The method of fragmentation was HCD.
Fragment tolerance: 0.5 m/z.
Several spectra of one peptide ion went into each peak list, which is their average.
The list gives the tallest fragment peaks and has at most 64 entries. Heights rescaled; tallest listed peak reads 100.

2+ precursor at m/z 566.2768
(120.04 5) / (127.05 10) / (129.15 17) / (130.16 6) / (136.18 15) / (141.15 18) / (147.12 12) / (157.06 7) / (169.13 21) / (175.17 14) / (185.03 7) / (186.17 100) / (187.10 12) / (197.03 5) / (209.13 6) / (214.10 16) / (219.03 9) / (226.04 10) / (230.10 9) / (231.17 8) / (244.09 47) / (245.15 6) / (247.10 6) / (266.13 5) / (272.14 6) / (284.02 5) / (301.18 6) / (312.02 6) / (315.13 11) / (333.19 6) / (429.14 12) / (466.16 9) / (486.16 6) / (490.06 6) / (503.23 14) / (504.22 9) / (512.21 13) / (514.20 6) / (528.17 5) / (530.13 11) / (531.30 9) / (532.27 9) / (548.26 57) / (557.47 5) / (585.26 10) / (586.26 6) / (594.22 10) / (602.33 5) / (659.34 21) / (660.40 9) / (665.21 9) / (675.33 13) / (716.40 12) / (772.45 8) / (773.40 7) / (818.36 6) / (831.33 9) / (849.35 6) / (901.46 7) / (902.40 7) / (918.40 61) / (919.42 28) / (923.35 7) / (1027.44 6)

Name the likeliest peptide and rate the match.
* NVSDMGVNAPK 0.99

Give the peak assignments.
{"y1": 147.12, "y2": 244.09, "y3": 315.13, "y4": 429.14, "y5": 528.17, "y6": 585.26, "y7": 716.40, "y8": 831.33, "y9": 918.40, "b2": 214.10, "b3": 301.18, "y1-H2O": 129.15, "y2-H2O": 226.04, "y9-NH3": 901.46, "b2-NH3": 197.03, "b3-NH3": 284.02, "b5-NH3": 530.13, "a2": 186.17, "y9 isotope": 919.42}

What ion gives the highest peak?
The identity of the m/z 186.17 peak is a2: the first 2 residues (NV), charge 1+, minus CO.

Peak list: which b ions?
b2 and b3.

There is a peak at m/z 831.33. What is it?
That peak, m/z 831.33, is y8: the last 8 residues (DMGVNAPK), charge 1+.